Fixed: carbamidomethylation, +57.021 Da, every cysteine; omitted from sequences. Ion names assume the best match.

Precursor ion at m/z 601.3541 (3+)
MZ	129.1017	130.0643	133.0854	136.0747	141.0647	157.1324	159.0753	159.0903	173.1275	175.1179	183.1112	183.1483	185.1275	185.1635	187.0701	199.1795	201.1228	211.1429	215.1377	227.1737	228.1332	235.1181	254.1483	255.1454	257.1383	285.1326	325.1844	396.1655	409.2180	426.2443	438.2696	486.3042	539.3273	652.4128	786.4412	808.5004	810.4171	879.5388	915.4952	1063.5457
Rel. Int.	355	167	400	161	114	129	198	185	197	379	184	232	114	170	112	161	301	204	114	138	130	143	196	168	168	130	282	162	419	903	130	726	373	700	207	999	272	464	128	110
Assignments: 175.12: y_1; 426.24: y_4; 539.33: y_5; 652.41: y_6; 808.50: y_8; 879.54: y_9; 201.12: b_2; 255.15: y_2-17; 409.22: y_4-17; 183.11: b_2-18; 254.15: b_3-18; 173.13: a_2; 141.06: internal SA-18; 157.13: internal LA-28; 159.08: internal SA; 183.15: internal PL-28; 185.13: internal LA; 199.18: internal IL-28; 211.14: internal PL; 227.17: internal IL; 228.13: internal LN; 325.18: internal PLN; 438.27: internal PLNL
Proposed peptide: LSAVDPLNLAGVILPGPR [90%]
Modifications: none
Monoisotopic mass: 1801.0462 Da
Precursor mass error: -3.2 ppm
Cleavages seen: 7 of 17
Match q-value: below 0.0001

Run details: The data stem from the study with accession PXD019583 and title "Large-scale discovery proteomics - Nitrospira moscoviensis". Material from Nitrospira moscoviensis was analysed. Digestion: trypsin. Instrument = Q Exactive.